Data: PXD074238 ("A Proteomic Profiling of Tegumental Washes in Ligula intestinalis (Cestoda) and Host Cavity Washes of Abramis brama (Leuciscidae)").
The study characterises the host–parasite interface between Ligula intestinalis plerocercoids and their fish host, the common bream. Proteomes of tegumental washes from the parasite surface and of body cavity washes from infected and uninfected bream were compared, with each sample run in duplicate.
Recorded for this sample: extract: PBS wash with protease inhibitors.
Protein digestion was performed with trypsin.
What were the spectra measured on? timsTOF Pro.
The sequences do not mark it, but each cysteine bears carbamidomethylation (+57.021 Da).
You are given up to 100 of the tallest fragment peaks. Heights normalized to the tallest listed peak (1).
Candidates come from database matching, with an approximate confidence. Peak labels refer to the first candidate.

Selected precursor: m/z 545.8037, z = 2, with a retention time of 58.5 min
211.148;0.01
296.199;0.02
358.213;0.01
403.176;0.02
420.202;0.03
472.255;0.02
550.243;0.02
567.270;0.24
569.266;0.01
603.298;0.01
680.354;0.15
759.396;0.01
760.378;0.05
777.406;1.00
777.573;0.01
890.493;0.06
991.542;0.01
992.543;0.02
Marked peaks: {"296.20": "b3-H2O", "358.21": "int PIF", "403.18": "y3-NH3", "420.20": "y3", "472.26": "int PIFN", "550.24": "y4-NH3", "567.27": "y4", "603.30": "int PIFNM", "680.35": "y5", "760.38": "y6-NH3", "777.41": "y6", "890.49": "y7", "991.54": "y8", "992.54": "y8 isotope"}
Suggested sequence: VTIPIFNMR
Certainty: high
PTMs: none | Chemical formula: C50H83N13O12S | Share of listed intensity explained: 97% | Bond coverage: 6 of 8 | Measured neutral mass: 1089.593 Da | Stretches of unproven order: N7-R9